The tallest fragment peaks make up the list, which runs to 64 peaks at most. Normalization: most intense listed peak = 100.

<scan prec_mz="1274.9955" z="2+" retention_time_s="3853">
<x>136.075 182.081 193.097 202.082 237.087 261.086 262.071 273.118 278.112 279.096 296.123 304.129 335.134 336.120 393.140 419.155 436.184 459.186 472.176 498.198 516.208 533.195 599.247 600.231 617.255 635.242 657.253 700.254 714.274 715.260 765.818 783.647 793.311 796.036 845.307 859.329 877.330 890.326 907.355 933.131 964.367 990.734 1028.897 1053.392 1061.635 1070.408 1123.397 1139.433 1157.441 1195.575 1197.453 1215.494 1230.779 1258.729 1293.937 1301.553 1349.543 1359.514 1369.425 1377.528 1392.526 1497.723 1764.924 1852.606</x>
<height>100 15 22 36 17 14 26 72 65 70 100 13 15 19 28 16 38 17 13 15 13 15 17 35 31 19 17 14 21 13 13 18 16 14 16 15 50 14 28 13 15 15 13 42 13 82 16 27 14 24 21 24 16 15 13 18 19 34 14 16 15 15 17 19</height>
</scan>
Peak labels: 136.075 is imm Y, 182.081 is y1, 202.082 is b2, 273.118 is b3, 278.112 is y2-H2O, 279.096 is y2-NH3, 296.123 is y2, 335.134 is int(GYN), 336.120 is int(GYD), 393.140 is int(YGGD), 419.155 is b4-NH3, 436.184 is b4, 459.186 is y3, 498.198 is y4-H2O, 516.208 is y4, 533.195 is b6-NH3, 599.247 is y5-H2O, 600.231 is y5-NH3, 617.255 is y5, 793.311 is b8, 877.330 is y7-H2O, 890.326 is b9-NH3, 907.355 is b9, 1053.392 is b10-NH3, 1070.408 is b10, 1139.433 is b11-H2O, 1157.441 is b11, 1197.453 is b12-NH3, 1349.543 is a13, 1359.514 is b13-H2O, 1377.528 is b13, 1392.526 is y12
Best match: NSAYGGDQNYSGYGGYDYTGYNY
Match confidence: very high, 99%
PTMs: none
Elemental formula: C113H141N27O42
Error: +1.5 ppm
Intensity explained: 67%
Cleavages seen: 13 of 22
Species: Homo sapiens
Order not fixed by the main ion series: N1-S2, G5-Q8, G12-Y13, G14-Y18

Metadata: Species of origin: Homo sapiens. Recorded for this sample: strain: C8166; material: T cell line cells; treatment: HIV-1 IIIB infection; extract: HLA class I-bound peptides (W6/32 immunoprecipitation). Protease digestion: not performed. Data acquired on Orbitrap Fusion Lumos.